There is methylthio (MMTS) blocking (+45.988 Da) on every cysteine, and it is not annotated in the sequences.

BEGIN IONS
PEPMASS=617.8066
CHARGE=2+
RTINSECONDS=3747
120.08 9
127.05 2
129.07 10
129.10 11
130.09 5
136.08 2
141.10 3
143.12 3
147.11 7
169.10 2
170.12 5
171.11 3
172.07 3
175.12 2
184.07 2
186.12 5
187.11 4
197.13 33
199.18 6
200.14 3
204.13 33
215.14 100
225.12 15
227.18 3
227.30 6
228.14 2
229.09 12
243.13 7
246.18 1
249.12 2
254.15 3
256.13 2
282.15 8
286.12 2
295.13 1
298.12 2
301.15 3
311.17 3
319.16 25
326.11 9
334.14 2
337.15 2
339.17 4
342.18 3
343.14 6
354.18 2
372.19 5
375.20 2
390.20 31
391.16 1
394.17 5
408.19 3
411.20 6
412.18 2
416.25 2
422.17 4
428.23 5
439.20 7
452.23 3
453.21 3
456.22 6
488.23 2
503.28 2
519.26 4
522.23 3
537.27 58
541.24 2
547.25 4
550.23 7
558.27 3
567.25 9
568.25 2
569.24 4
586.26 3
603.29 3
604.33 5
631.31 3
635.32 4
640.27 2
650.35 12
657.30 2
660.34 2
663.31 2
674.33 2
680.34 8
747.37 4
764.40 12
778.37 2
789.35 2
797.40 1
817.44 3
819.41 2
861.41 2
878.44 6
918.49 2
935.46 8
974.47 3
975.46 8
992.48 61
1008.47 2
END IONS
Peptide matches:
1) EIGGNNIFADGK - 99%
PTMs: none
Error: -0.3 ppm
Intensity explained: 71%
Bond coverage: 10 of 11
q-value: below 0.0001
What each peak is: y_1 at 147.11, y_2 at 204.13, y_3 at 319.16, y_4 at 390.20, y_5 at 537.27, y_6 at 650.35, y_7 at 764.40, y_8 at 878.44, y_9 at 935.46, y_10 at 992.48, b_2 at 243.13, y_1-18 at 129.10, y_1-17 at 130.09, y_2-18 at 186.12, y_2-17 at 187.11, y_3-18 at 301.15, y_4-18 at 372.19, y_5-18 at 519.26, y_7-17 at 747.37, y_8-17 at 861.41, y_10-18 at 974.47, y_10-17 at 975.46, y_10-17^2 at 488.23, b_2-18 at 225.12, b_3-18 at 282.15, b_4-18 at 339.17, b_5-18 at 453.21, b_6-18 at 567.25, b_7-18 at 680.34, a_2 at 215.14, internal IG-28 at 143.12, internal IG at 171.11, internal GN at 172.07, internal NI-28 at 200.14, internal NI at 228.14, internal NN at 229.09, internal GNN at 286.12, internal FAD at 334.14, internal NNI at 342.18, internal GGNN at 343.14, internal NIF at 375.20, internal FADG at 391.16, imm. F at 120.08

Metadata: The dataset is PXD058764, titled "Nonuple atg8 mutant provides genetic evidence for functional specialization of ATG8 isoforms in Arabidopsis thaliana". Sample from Arabidopsis thaliana. Recorded for this sample: strain: Col-0; material: seedlings, 7-day-old; extract: streptavidin pull-down of biotinylated proteins, on-bead trypsin digest. Enzymatic digestion was performed using trypsin. Measured on Orbitrap Exploris 480 (HCD).